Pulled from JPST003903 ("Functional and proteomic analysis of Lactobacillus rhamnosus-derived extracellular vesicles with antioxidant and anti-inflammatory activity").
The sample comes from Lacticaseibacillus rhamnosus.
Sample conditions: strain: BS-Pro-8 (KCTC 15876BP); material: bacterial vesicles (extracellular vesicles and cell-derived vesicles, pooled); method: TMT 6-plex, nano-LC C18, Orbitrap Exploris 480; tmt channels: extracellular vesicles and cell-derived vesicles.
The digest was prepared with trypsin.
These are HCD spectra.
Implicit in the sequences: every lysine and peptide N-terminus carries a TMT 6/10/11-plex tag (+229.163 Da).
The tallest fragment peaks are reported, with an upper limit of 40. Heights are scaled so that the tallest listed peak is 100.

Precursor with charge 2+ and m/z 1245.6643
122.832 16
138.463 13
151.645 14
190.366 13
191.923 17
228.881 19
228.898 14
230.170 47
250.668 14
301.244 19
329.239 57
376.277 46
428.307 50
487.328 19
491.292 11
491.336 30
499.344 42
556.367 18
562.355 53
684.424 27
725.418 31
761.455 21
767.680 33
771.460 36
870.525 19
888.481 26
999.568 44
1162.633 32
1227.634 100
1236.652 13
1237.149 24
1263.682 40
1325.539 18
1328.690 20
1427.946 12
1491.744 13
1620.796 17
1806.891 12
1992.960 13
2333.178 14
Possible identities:
- VVAGQSVEYTPNQYYWK | near certain
Mods: only the fixed ones
Formula: C111[13C]8H174N24[15N]2O32
Error: +5.8 ppm
Explained intensity: 73%
Backbone bonds with an ion: 14 of 16
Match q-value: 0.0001
Annotated peaks:
122.832 16 n/a
138.463 13 n/a
151.645 14 n/a
190.366 13 n/a
191.923 17 n/a
228.881 19 n/a
228.898 14 n/a
230.170 47 cleaved tag
250.668 14 n/a
301.244 19 a1
329.239 57 b1
376.277 46 y1
428.307 50 b2
487.328 19 n/a
491.292 11 n/a
491.336 30 n/a
499.344 42 b3
556.367 18 b4
562.355 53 y2
684.424 27 b5
725.418 31 y3
761.455 21 n/a
767.680 33 n/a
771.460 36 b6
870.525 19 b7
888.481 26 y4
999.568 44 b8
1162.633 32 b9
1227.634 100 y7
1236.652 13 p-H2O²⁺
1237.149 24 p-NH3²⁺
1263.682 40 b10
1325.539 18 n/a
1328.690 20 y8
1427.946 12 n/a
1491.744 13 y9
1620.796 17 y10
1806.891 12 y12
1992.960 13 n/a
2333.178 14 n/a